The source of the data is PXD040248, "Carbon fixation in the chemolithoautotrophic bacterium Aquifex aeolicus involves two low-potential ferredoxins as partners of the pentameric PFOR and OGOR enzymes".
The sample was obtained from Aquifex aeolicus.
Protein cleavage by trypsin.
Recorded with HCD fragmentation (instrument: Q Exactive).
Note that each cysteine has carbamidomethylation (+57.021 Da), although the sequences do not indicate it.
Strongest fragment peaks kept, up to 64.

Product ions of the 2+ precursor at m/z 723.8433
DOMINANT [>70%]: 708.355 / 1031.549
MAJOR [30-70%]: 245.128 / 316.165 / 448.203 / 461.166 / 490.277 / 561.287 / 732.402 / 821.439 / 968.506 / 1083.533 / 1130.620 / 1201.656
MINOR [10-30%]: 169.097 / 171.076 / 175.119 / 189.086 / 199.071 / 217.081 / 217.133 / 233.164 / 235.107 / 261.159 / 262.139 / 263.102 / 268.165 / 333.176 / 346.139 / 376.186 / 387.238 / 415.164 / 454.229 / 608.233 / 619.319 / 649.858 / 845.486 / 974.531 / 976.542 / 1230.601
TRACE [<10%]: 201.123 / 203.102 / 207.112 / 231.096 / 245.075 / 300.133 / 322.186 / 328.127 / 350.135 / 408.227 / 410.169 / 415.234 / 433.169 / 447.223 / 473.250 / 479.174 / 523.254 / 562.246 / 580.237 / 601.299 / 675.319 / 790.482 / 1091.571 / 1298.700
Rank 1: ESFDFIFIDADK
Reliability: confident, 99%
Mods: none
Calculated mass: 1445.6715 Da
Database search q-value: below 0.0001
Protein match: O-methyltransferase (omt, O67476)
Residues: 129-140
Organism: Aquifex aeolicus
Neutral mass: 1445.672 Da
Annotated peaks: {"262.14": "y_2 +DK", "333.18": "y_3 +A", "448.20": "y_4 +D", "561.29": "y_5 +I", "708.36": "y_6 +F", "821.44": "y_7 +I", "968.51": "y_8 +F", "1083.53": "y_9 +D", "1230.60": "y_10 +F", "217.08": "b_2 +ES", "479.17": "b_4 +FD", "199.07": "b_2-H2O", "346.14": "b_3-H2O", "461.17": "b_4-H2O", "608.23": "b_5-H2O", "189.09": "a_2", "350.14": "internal-SFD", "376.19": "internal-DFI", "408.23": "internal-FIF", "410.17": "internal-FDF", "447.22": "internal-FIDA", "523.25": "internal-FDFI"}